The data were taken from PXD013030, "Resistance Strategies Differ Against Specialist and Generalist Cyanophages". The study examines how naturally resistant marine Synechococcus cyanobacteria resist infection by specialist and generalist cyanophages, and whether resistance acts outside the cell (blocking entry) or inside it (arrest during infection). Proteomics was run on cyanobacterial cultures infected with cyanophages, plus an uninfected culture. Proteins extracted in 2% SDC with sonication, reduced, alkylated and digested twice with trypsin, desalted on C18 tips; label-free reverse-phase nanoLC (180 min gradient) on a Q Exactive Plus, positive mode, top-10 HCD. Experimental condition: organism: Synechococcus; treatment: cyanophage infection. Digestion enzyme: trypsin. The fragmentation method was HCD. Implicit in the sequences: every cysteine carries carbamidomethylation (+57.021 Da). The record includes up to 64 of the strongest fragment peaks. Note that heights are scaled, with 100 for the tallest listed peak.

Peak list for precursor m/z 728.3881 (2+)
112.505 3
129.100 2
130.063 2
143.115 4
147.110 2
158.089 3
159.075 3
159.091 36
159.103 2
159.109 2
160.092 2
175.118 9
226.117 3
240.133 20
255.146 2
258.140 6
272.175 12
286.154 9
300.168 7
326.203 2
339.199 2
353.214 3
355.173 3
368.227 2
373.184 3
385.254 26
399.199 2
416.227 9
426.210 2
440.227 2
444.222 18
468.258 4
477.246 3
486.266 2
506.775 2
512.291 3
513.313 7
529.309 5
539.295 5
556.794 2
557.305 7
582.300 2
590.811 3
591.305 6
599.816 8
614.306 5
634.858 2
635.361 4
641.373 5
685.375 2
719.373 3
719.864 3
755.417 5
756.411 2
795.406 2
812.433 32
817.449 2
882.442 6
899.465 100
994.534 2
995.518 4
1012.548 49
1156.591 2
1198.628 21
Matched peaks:
- 175.12: y1 +R
- 385.25: y3 +PL
- 513.31: y4 +Q
- 641.37: y5 +Q
- 755.42: y6 +N
- 812.43: y7 +G
- 899.47: y8 +S
- 1012.55: y9 +L
- 506.78: y9^2
- 1198.63: y10 +W
- 599.82: y10^2
- 159.08: b2 +AS
- 258.14: b3 +V
- 444.22: b4 +W
- 557.31: b5 +L
- 158.09: y1-NH3
- 368.23: y3-NH3
- 795.41: y7-NH3
- 882.44: y8-NH3
- 994.53: y9-H2O
- 995.52: y9-NH3
- 590.81: y10-H2O^2
- 591.31: y10-NH3^2
- 240.13: b3-H2O
- 426.21: b4-H2O
- 539.30: b5-H2O
- 416.23: a4
- 529.31: a5
- 719.37: precursor-H2O^2
- 226.12: internal-QP
- 272.18: internal-WL-CO
- 286.15: internal-VW
- 300.17: internal-WL
- 339.20: internal-QPL
- 355.17: internal-SVW-H2O
- 373.18: internal-SVW
- 486.27: internal-SVWL
- 159.09: imm(W)
- 160.09: imm(W) isotope
Possible identities: {"ASVWLSGNQQPLR": "high, 99%"}
Modifications: none | Calculated monoisotopic mass: 1454.7630 Da | Explained intensity: 87% | Backbone bonds with an ion: 10 of 12